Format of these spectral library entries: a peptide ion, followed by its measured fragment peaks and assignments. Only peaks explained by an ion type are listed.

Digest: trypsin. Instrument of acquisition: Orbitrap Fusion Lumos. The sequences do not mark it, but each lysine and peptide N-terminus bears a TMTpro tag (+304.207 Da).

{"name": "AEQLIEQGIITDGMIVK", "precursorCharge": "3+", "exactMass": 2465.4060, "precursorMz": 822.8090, "productMz": [186.088, 215.139, 274.102, 297.119, 305.215, 315.129, 376.252, 387.186, 451.319, 505.295, 550.388, 633.352, 663.471, 746.435, 794.509, 851.532, 859.518, 966.564, 988.562, 1049.604, 1067.611, 1116.624, 1173.642, 1180.692, 1269.693, 1286.723], "intensity": [7, 7, 9, 7, 7, 13, 6, 10, 100, 11, 92, 44, 46, 91, 10, 29, 83, 14, 40, 6, 21, 23, 38, 14, 8, 23], "annotation": ["int(QG)", "int(IT)", "int(TDG)", "int(EQG-H2O)", "cleaved tag", "int(EQG)", "b1", "int(ITDG)", "y1", "b2", "y2", "b3", "y3", "b4", "y4", "y5", "b5", "y6", "b6", "y7-H2O", "y7", "b7", "b8", "y8", "b9-NH3", "b9"]}
Probability correct: 99%

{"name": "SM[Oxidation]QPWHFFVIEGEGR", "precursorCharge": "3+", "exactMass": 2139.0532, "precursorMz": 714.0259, "productMz": [110.071, 232.140, 305.215, 418.205, 544.268, 603.341, 660.332, 667.339, 759.396, 886.476, 906.466, 950.471, 1053.535, 1173.568, 1190.590], "intensity": [80, 26, 15, 14, 28, 40, 20, 42, 13, 26, 79, 30, 100, 15, 32], "annotation": ["imm(H)", "y2", "cleaved tag", "y4", "b6^2", "b3-CH4SO", "y6", "b3", "y7", "b5-CH4SO", "y8", "b5", "y9", "y10-NH3", "y10"]}
Probability correct: 99%